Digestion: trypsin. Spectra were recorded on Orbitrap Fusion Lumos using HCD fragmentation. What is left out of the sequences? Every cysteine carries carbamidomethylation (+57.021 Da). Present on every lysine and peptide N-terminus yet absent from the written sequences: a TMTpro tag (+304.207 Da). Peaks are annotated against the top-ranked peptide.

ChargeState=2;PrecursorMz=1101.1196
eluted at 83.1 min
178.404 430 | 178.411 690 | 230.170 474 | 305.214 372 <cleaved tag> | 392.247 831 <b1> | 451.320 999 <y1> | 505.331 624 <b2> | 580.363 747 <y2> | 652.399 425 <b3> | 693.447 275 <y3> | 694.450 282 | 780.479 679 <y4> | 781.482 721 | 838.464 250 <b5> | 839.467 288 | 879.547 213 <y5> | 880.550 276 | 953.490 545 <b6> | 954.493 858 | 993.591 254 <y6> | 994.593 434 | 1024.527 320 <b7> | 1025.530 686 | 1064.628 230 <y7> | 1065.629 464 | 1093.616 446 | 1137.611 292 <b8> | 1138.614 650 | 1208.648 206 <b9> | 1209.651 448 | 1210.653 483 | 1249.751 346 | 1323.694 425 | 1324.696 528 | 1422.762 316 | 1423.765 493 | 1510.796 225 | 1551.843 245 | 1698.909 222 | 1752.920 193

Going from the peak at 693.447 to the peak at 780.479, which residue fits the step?
The peaks are 87.032 apart, matching serine (S) with residue mass 87.032.

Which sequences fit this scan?
SIFGEDALANVSIEK
P(correct): 0.99

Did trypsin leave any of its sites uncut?
Zero missed sites.

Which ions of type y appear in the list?
y1, y2, y3, y4, y5, y6 and y7.

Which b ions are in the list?
b1, b2, b3, b5, b6, b7, b8 and b9.

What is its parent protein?
Coatomer subunit beta (COPB1, P53618), residues 899 to 913.